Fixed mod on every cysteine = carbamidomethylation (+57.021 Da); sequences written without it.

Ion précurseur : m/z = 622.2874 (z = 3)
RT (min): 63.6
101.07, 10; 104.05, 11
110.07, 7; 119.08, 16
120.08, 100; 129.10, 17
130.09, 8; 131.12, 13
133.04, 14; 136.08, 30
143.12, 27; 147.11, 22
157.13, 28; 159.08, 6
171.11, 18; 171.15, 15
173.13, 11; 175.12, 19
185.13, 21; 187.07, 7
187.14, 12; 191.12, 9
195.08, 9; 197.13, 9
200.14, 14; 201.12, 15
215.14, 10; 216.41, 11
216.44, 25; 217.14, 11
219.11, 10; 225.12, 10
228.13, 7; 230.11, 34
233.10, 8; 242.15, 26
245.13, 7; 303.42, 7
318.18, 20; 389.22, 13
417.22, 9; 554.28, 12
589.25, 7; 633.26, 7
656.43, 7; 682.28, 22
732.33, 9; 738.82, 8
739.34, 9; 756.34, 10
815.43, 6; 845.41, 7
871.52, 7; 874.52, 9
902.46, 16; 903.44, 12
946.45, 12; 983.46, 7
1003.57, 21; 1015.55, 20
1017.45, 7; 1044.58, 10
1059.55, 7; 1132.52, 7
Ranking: {"GLFAIGECNFSDHGANR": "99%"}
Mods: only the fixed ones
Elemental formula: C79H117N25O26S
Precursor mass error: +4.4 ppm
Explained intensity: 35%
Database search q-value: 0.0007
Residues whose order the peaks leave open: G1-L2, G6-E7, N9-F10, S11-D12, G14-N16
Peak annotations: immonium H 110.07 | immonium F 120.08 | immonium C(cam) 133.04 | a2 143.12 | b2 171.11 | y1 175.12 | internal-AIG 242.15 | b3 318.18 | b4 389.22 | y4 417.22 | y5 554.28 | y10(2+) 589.25 | y12(2+) 682.28 | y13(2+) 738.82 | y7 756.34 | y9 1017.45

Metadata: Digestion: trypsin. Spectra were acquired by HCD fragmentation.